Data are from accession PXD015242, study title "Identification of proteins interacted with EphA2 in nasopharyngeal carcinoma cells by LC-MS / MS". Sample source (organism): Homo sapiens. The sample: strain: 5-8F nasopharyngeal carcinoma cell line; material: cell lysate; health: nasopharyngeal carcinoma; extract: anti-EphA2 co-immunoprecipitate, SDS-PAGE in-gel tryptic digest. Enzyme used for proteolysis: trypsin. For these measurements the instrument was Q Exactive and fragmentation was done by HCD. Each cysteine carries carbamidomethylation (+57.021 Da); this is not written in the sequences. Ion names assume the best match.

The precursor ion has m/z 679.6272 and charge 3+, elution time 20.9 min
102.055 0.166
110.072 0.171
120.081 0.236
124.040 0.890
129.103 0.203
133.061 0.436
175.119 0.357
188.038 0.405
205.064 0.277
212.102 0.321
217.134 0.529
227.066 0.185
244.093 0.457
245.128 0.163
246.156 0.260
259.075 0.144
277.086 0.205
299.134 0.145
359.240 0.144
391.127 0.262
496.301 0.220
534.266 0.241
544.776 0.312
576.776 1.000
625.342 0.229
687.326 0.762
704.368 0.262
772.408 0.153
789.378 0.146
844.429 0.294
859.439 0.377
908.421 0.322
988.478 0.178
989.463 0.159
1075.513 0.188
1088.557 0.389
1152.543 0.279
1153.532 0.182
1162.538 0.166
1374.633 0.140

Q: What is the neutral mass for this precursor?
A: Computed: 2035.860 Da. Method: (m/z − 1.00728) × 3.

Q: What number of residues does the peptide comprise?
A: 18 residues.

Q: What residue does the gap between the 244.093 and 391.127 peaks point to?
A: The separation is 147.034, consistent with methionine (M) with oxidation at residue mass 147.035.

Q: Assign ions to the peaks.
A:
| m/z | ion |
|---|---|
| 102.055 | immonium E |
| 110.072 | immonium H |
| 120.081 | immonium F |
| 175.119 | y1 |
| 227.066 | b2-NH3 |
| 244.093 | b2 |
| 246.156 | y2 |
| 299.134 | internal-SPN |
| 359.240 | y3 |
| 391.127 | b3 |
| 496.301 | y4 |
| 625.342 | y5 |
| 687.326 | y12++ |
| 772.408 | y6 |
| 859.439 | y7 |
| 988.478 | y8 |
| 1075.513 | y9 |
| 1162.538 | y10 |

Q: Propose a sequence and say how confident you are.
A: DQM[Oxidation]EGSPNSSESFEHIAR
Estimated confidence: 99%
Further peaks fit a co-eluting peptide: GM[Oxidation]PFGM[Oxidation]GLGNTSR (2+, m/z 678.81): b2 205.064, y5 534.266, y7 704.368, y9 908.421, y11 1152.543